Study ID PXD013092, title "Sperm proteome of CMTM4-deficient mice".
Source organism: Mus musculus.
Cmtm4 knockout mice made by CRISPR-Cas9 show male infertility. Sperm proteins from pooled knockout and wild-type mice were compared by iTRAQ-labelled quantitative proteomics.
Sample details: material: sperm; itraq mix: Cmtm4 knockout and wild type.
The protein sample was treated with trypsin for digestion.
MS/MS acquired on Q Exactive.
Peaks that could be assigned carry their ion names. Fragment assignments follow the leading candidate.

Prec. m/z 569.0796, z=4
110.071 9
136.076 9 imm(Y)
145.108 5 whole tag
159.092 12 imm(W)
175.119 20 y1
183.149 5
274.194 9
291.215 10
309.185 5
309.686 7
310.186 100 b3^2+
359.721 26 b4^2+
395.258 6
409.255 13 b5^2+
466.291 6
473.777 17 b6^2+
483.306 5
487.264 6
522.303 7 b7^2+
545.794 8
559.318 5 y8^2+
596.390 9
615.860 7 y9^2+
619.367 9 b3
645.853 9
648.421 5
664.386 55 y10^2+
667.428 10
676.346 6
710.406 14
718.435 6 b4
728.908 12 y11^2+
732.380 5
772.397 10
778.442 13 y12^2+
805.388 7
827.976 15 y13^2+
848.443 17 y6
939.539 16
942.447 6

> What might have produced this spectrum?
[iTRAQ4plex]-SK[iTRAQ4plex]DVVEPLLRPQWYVR
Confidence: near certain
Next best: none in contention

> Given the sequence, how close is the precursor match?
The mass error is -1.9 ppm, as the calculated m/z is 569.0807.

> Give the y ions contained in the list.
y1, y6, y8, y9, y10, y11, y12 and y13.

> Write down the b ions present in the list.
b3, b4, b5, b6 and b7.